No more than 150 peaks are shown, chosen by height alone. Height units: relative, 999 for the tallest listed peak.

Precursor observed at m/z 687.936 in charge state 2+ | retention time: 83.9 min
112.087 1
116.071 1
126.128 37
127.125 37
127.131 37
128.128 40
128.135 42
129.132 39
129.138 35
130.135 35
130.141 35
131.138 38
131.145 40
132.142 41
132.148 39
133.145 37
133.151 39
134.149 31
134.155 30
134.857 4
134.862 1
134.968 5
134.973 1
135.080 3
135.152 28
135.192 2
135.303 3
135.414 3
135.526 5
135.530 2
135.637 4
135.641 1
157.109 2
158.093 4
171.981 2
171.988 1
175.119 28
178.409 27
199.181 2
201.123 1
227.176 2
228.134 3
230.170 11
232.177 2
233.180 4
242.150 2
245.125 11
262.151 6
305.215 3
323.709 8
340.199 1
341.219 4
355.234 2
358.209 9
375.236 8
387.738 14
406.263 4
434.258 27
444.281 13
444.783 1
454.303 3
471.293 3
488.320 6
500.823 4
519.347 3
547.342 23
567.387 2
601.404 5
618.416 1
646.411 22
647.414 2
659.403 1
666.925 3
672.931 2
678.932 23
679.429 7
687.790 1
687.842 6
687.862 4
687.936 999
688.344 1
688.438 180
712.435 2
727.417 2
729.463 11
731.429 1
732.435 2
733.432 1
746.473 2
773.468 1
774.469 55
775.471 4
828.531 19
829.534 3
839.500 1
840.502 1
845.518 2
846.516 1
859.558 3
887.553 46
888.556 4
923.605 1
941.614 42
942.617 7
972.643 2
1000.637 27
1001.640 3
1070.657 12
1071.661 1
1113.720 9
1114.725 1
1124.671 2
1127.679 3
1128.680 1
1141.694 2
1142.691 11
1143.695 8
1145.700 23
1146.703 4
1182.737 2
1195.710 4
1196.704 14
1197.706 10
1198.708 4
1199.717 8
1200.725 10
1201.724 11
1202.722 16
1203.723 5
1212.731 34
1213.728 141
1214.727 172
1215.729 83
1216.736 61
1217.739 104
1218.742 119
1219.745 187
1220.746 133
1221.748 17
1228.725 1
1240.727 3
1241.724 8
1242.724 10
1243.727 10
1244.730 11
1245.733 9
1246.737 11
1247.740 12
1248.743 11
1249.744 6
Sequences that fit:
#1 (tmtpro)-EIVQIILSR, 99%
Chemical formula: C56[13C]7H112N14[15N]2O17 | Bond coverage: 8 of 8 | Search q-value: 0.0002 | Taxon: Homo sapiens | Observed mass: 1373.857 Da | Residues whose order the peaks leave open: none
Identified fragments:
y1+	175.119
y2+	262.151
y3+	375.236
y4+	488.320
y5+	601.404
y6+	729.463
y7+	828.531
y8+	941.614
b1+	434.258
b2+	547.342
b3+	646.411
b4+	774.469
b5+	887.553
b6+	1000.637
b7+	1113.720
y1-H2O+	157.109
y1-NH3+	158.093
y2-NH3+	245.125
y3-NH3+	358.209
y4-NH3+	471.293
y6-NH3+	712.435
y8-H2O+	923.605
b8-H2O+	1182.737
a1+	406.263
a2+	519.347
a3+	618.416
a4+	746.473
a5+	859.558
a6+	972.643
precursor-H2O++	678.932
precursor++	687.936
int(IVQ)	341.219
int(QII)	355.234
int(IVQI)	454.303
Imm-R-NH3	112.087
tag ion	305.215
reporter ion	126.128
reporter ion	127.125
reporter ion	127.131
reporter ion	128.128
reporter ion	128.135
reporter ion	129.132
reporter ion	129.138
reporter ion	130.135
reporter ion	130.141
reporter ion	131.138
reporter ion	131.145
reporter ion	132.142
reporter ion	132.148
reporter ion	133.145
reporter ion	133.151
reporter ion	134.149
reporter ion	134.155
reporter ion	135.152
b3+ iso1	647.414
precursor-H2O++ iso1	679.429
precursor++ iso1	688.438
b4+ iso1	775.471
y7+ iso1	829.534
b5+ iso1	888.556
y8+ iso1	942.617
b6+ iso1	1001.640
b7+ iso1	1114.725

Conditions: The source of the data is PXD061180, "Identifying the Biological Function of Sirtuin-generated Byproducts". Material from Homo sapiens was analysed. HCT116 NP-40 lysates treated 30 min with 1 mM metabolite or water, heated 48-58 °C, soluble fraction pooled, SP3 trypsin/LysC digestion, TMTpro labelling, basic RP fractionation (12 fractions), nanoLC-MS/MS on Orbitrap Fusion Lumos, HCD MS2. Sample details: strain: HCT116; material: cell lysate; extract: soluble fraction after 48-58 °C heat gradient; multiplexed treatments: water control, O-acetyl-ADP-ribose, ADP-ribose, nicotinamide, NAD, AMP (1 mM each). Enzymatic digestion was performed using trypsin. Tandem mass spectra were obtained on Orbitrap Fusion Lumos by means of HCD fragmentation.